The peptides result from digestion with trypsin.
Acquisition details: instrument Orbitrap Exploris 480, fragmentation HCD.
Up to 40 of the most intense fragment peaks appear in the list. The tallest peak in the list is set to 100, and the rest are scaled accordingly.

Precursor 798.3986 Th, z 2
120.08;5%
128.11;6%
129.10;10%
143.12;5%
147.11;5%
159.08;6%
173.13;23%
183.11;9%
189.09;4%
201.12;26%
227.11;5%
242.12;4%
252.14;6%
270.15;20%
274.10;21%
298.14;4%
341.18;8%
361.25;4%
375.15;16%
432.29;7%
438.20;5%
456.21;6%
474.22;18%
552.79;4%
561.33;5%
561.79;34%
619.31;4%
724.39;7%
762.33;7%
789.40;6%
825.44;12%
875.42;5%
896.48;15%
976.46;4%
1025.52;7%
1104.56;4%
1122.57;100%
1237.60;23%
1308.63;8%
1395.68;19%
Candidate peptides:
1. VTSADPEATYEALTK - 0.99
Modified residues: none | Chemical formula: C69H110N16O27 | Share of listed intensity explained: 90% | Bonds covered: 12 of 14 | Source protein: Chaperone protein ClpB (clpB, A0A4P6HKD8) | Protein positions: 154-168 | Precursor neutral mass: 1594.783 Da | Order not fixed by the main ion series: V1-T2, L13-T14
Labelled peaks: 147.11 y1 +K, 361.25 y3 +LT, 432.29 y4 +A, 561.33 y5 +E, 724.39 y6 +Y, 825.44 y7 +T, 896.48 y8 +A, 1025.52 y9 +E, 1122.57 y10 +P, 561.79 y10++, 1237.60 y11 +D, 619.31 y11++, 1308.63 y12 +A, 1395.68 y13 +S, 201.12 b2 +VT, 474.22 b5 +SAD, 129.10 y1-H2O, 1104.56 y10-H2O, 552.79 y10-H2O++, 183.11 b2-H2O, 270.15 b3-H2O, 341.18 b4-H2O, 456.21 b5-H2O, 173.13 a2, 159.08 SA internal, 189.09 TS internal, 227.11 PE internal, 274.10 SAD internal, 298.14 PEA internal, 375.15 TSAD internal